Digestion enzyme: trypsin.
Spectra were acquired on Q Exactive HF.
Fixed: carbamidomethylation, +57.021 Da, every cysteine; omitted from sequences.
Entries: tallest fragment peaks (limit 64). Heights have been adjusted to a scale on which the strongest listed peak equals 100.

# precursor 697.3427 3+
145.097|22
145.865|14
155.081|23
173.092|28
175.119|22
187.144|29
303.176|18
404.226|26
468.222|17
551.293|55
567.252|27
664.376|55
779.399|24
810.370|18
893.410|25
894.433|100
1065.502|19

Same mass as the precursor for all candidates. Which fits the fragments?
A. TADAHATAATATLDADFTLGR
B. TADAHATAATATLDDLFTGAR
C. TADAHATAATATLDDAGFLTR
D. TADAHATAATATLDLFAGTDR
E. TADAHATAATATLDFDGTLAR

TADAHATAATATLDDLFTGAR, choice B. The b and y ions that match come to 6 for A, 10 for B, 7 for C, 6 for D and 6 for E.

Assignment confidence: 0.99
Peak annotations:
m/z 145.097: a2
m/z 155.081: b2-H2O
m/z 173.092: b2
m/z 175.119: y1
m/z 303.176: y3
m/z 404.226: y4
m/z 551.293: y5
m/z 567.252: b6
m/z 664.376: y6
m/z 779.399: y7
m/z 810.370: b9
m/z 893.410: b10-H2O
m/z 894.433: y8
m/z 1065.502: b12-H2O